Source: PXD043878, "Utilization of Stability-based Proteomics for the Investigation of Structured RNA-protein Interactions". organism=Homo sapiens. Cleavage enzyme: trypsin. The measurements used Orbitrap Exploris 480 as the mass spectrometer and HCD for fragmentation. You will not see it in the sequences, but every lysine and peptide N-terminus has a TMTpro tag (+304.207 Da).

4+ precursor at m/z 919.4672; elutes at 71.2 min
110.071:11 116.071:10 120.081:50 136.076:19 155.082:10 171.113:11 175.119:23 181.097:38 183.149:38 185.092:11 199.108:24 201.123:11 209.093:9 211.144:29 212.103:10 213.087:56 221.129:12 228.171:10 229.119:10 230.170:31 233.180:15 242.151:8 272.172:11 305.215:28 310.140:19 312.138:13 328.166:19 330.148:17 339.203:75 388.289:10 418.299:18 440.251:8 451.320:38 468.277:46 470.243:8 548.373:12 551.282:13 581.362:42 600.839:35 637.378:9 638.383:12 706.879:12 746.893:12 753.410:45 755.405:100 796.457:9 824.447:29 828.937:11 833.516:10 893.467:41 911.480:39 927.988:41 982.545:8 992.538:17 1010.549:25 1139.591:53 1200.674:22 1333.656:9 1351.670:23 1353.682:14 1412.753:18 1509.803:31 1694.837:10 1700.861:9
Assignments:
ion	m/z
y1	451.320
y4	833.516
y7	1200.674
y7++	600.839
y9	1412.753
y9++	706.879
y10	1509.803
y10++	755.405
y11++	828.937
y13++	927.988
b1	468.277
b2	581.362
b3	638.383
b4	753.410
b5	824.447
b6	911.480
b7	1010.549
b8	1139.591
b10	1351.670
y10-NH3++	746.893
b6-H2O	893.467
b7-H2O	992.538
b10-H2O	1333.656
a5	796.457
internal-LG	171.113
internal-PT-H2O	181.097
internal-PL-CO	183.149
internal-PD-CO	185.092
internal-PT	199.108
internal-VE-CO	201.123
internal-PL	211.144
internal-PD	213.087
internal-VE	229.119
internal-LQ	242.151
internal-PDP	310.140
internal-MPT-H2O	312.138
internal-MPT	330.148
internal-PLQ	339.203
internal-PLQM	470.243
internal-PDPLQ	551.282
imm. F	120.081
imm. Y	136.076
whole tag	305.215
Candidate peptides:
  YLGDASVEPDPLQMPTFPPDYGFPERK [99%]
Calculated mass: 3673.8624 Da
Precursor error: -6.2 ppm
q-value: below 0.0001
Taxon: Homo sapiens
Order not fixed by the main ion series: P9-D10, P11-M14, P15-T16, P19-D20, Y21-F23, P24-R26